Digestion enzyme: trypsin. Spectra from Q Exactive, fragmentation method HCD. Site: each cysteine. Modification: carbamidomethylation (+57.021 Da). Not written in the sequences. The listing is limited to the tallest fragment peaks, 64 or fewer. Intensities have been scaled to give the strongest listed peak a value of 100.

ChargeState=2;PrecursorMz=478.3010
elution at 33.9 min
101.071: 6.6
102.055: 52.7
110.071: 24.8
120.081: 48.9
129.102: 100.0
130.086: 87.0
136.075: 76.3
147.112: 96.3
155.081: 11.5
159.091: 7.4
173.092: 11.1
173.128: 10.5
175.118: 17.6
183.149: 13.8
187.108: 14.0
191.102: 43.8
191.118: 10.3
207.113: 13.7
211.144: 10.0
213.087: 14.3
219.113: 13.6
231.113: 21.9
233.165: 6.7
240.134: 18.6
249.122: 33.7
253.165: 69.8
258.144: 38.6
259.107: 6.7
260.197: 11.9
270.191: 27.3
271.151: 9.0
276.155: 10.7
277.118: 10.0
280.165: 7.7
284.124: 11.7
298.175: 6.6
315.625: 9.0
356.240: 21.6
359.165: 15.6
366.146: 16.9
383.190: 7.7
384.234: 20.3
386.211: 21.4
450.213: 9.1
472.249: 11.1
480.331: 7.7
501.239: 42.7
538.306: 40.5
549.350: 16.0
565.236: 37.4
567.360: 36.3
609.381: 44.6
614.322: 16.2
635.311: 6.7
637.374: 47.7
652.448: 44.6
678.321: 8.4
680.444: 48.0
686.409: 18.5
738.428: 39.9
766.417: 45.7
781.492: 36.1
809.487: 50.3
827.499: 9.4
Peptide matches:
#1 IRPISLEK: 98%
Formula: C43H78N12O12; Theoretical neutral mass: 954.5862 Da; Precursor error: +1.3 ppm; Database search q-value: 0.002; Precursor neutral mass: 954.587 Da
Annotated peaks: [(147.112, "y1"), (276.155, "y2"), (686.409, "y6"), (270.191, "b2"), (480.331, "b4"), (567.360, "b5"), (680.444, "b6"), (809.487, "b7"), (129.102, "y1-18"), (130.086, "y1-17"), (258.144, "y2-18"), (253.165, "b2-17"), (549.350, "b5-18"), (652.448, "a6"), (781.492, "a7"), (280.165, "int PIS-18"), (298.175, "int PIS"), (102.055, "E immonium")]